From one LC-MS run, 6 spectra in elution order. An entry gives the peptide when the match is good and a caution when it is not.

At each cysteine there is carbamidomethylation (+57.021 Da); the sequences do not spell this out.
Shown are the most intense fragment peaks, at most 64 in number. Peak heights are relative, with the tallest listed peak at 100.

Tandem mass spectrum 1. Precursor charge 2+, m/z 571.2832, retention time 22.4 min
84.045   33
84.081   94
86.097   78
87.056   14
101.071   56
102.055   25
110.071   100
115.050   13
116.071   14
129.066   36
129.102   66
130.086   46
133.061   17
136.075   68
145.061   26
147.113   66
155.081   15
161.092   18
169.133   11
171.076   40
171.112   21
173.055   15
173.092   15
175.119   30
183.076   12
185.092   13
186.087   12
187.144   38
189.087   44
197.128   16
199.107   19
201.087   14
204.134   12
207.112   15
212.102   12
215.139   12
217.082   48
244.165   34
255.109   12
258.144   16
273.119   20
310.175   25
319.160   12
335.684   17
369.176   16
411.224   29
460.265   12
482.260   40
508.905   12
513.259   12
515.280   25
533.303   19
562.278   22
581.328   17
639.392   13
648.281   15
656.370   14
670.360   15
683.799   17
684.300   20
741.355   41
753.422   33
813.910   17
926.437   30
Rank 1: no confident match

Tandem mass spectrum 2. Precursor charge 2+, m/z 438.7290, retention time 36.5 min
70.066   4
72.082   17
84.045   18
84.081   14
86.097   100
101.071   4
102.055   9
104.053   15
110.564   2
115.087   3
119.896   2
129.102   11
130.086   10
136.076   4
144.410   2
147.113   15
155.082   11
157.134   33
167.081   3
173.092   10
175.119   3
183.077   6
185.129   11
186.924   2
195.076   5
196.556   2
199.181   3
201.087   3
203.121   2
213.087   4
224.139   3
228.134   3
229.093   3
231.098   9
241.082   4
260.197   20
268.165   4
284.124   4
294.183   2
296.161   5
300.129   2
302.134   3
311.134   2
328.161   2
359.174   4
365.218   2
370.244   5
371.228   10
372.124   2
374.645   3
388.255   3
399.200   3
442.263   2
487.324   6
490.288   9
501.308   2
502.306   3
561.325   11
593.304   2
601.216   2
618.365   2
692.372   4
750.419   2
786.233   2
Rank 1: EEMVQLK (prob. 0.95)
Bonds covered: 5 of 6
Ion assignments: y(1) (147.113), y(2) (260.197), y(3) (388.255), y(4) (487.324), y(5) (618.365), y(1)-H2O (129.102), y(1)-NH3 (130.086), y(3)-H2O (370.244), y(3)-NH3 (371.228), b(2)-H2O (241.082), b(3)-H2O (372.124), a(1) (102.055), a(2) (231.098), internal VQ (228.134), internal MVQ (359.174), V immonium (72.082), E-H2O immonium (84.045), K-NH3 immonium (84.081), L/I immonium (86.097), Q immonium (101.071), M immonium (104.053)

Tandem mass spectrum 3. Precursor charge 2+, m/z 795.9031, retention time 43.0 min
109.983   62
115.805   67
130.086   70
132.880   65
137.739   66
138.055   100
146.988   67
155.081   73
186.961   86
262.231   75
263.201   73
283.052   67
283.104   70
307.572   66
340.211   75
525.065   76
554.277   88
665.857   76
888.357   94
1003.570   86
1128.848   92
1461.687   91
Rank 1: none found

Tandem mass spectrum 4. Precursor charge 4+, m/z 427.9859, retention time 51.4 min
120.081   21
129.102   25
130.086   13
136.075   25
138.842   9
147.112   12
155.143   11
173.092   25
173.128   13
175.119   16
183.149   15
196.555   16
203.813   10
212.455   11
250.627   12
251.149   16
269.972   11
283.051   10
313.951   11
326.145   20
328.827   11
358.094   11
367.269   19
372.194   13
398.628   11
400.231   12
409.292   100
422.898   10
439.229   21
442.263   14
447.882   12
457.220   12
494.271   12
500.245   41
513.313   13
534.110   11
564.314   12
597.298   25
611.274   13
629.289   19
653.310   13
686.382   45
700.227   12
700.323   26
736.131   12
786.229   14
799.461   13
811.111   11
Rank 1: AELRDDPIISTHLTK (prob. 0.85)
Bonds covered: 4 of 14
Ion assignments: y(1) (147.112), y(6) (686.382), y(7) (799.461), y(7)++ (400.231), b(6) (700.323), y(1)-H2O (129.102), y(1)-NH3 (130.086), b(11)-H2O++ (597.298), a(2) (173.092)

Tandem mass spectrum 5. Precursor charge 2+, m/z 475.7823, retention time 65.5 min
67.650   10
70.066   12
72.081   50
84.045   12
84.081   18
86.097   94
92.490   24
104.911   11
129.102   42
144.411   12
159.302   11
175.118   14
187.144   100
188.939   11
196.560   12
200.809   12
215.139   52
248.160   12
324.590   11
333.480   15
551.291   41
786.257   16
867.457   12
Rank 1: none found

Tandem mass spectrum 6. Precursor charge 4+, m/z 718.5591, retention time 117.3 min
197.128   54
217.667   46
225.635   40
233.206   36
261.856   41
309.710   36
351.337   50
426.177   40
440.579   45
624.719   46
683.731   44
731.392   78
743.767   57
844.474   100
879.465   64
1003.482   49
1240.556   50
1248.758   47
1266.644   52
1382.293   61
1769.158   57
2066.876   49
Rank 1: unidentified

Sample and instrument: Derived from Sparus aurata. Sample conditions: material: liver; trial: overcrowding; time: 54 days. The protease used was trypsin. Data were collected on Q Exactive.